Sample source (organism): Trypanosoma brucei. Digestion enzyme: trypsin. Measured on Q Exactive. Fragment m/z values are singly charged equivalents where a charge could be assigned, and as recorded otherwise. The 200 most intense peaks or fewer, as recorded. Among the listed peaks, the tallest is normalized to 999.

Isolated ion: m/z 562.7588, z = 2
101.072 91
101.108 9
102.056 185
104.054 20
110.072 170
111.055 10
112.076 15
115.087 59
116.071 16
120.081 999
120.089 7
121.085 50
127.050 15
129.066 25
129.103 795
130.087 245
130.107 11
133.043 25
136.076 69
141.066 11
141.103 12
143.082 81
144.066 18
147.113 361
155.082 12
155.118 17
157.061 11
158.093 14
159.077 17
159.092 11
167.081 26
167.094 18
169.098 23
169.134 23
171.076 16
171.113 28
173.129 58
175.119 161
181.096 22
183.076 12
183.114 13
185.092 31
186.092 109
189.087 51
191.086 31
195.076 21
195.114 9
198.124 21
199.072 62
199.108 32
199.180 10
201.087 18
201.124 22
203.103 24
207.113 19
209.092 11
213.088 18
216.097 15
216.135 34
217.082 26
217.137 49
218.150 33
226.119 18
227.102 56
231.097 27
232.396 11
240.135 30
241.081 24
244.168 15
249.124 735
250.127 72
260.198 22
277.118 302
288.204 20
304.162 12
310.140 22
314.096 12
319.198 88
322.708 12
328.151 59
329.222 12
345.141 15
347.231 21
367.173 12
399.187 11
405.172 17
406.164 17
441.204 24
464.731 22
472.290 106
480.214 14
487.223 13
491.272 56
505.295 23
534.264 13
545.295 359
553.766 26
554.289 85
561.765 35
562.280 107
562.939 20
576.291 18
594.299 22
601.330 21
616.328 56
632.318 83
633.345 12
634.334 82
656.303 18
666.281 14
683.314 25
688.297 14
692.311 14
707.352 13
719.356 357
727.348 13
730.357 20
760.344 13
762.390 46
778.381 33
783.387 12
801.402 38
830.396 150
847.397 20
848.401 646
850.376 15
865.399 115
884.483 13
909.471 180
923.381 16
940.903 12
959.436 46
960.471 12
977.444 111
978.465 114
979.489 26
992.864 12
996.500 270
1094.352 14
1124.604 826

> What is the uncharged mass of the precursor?
Evaluating 2 × (m/z − 1.00728) gives 1123.503 Da.

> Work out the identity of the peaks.
147.113 y1 +K
218.150 y2 +A
319.198 y3 +T
545.295 y5 +PE
719.356 y7 +SS
848.401 y8 +E
977.444 y9 +E
277.118 b2 +FE
406.164 b3 +E
129.103 y1-H2O
130.087 y1-NH3
201.124 y2-NH3
830.396 y8-H2O
959.436 y9-H2O
249.124 a2
167.081 SP-H2O internal
185.092 SP internal
189.087 ES-CO internal
199.072 ES-H2O internal
199.108 PE-CO internal
203.103 ET-CO internal
209.092 PE-H2O internal
213.088 ET-H2O internal
217.082 ES internal
227.102 PE internal
231.097 ET internal
310.140 PET-H2O internal
328.151 PET internal
399.187 PETA internal
101.108 immonium K
102.056 immonium E
120.081 immonium F
121.085 immonium F+i
130.107 y1-H2O+i
250.127 a2+i

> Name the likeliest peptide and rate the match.
FEESSPETAK
Conf.: firm

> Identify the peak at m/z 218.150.
You are looking at y2 at m/z 218.150, which corresponds to the last 2 residues (AK), charge 1+.

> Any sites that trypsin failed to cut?
None.

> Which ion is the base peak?
m/z 120.081: immonium F, the immonium ion of phenylalanine.

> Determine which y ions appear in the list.
y1, y2, y3, y5, y7, y8 and y9.